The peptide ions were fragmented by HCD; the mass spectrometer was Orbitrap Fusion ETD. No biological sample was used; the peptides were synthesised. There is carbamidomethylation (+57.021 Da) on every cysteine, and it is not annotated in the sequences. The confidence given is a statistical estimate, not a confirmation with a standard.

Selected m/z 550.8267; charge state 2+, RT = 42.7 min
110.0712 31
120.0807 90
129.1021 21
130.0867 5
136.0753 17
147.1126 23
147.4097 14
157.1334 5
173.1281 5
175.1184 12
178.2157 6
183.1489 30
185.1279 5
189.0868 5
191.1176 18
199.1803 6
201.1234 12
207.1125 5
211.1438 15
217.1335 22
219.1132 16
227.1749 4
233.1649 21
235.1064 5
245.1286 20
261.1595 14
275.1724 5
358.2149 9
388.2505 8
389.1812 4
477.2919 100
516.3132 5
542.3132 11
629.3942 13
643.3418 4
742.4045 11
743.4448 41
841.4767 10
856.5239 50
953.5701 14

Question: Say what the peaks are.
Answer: imm(F) 120.08 | y1-H2O 129.10 | y1-NH3 130.09 | y1 147.11 | int(PL-CO) 183.15 | y2-NH3 201.12 | int(PL) 211.14 | a2 217.13 | b2 245.13 | y3 275.17 | b3 358.21 | y4 388.25 | y9^2 477.29 | y5 516.31 | prec-NH3^2 542.31 | y6 629.39 | y7 743.44 | y8 856.52 | y9 953.57

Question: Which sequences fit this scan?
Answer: FPLNLQLGAK (99%)

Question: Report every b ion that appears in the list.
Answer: b2 and b3.

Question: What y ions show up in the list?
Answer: y1, y3, y4, y5, y6, y7, y8 and y9.